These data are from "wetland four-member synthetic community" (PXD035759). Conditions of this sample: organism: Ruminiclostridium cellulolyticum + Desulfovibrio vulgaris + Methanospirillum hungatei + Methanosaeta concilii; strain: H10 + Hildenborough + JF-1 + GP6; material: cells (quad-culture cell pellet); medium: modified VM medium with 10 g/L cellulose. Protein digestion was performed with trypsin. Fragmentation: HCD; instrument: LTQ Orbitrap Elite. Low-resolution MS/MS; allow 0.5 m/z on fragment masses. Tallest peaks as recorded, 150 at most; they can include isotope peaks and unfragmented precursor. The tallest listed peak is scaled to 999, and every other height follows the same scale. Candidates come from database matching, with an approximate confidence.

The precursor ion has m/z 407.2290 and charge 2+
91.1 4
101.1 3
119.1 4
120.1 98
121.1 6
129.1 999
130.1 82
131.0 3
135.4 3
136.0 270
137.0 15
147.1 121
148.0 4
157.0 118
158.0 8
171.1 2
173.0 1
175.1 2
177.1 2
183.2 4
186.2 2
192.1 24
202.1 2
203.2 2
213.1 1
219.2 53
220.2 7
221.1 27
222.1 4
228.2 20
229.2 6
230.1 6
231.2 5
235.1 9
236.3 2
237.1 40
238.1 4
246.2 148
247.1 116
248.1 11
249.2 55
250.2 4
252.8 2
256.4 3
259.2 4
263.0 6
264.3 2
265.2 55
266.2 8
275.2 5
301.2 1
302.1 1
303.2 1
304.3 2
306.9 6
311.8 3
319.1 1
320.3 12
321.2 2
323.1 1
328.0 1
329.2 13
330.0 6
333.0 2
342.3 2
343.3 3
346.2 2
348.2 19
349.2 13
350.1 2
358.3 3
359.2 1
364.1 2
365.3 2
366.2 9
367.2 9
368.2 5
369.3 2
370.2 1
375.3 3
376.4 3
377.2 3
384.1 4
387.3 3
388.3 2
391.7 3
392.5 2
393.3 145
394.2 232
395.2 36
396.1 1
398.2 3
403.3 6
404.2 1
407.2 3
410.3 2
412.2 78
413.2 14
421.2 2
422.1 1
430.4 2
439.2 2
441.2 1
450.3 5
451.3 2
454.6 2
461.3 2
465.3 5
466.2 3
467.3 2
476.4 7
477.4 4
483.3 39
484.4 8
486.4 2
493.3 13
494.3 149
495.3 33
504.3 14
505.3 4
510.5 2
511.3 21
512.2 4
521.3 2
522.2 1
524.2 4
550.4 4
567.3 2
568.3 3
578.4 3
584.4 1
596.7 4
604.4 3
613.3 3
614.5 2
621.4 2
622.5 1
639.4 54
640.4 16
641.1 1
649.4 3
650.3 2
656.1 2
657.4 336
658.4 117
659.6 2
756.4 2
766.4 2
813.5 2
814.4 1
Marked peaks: y1+ (147.1), y2+ (246.2), y3+ (393.3), y4+ (494.3), y5+ (657.4), b2+ (157.0), a2+ (129.1), imm(F) (120.1), imm(Y) (136.0), y4+ M+1 (495.3), y5+ M+1 (658.4)
Ranked matches:
#1 GVYTFVK (confidence 99%)
Modified residues: none
Formula: C40H60N8O10
Monoisotopic mass: 812.4432 Da
Matched intensity: 64%
Taxon: Ruminiclostridium cellulolyticum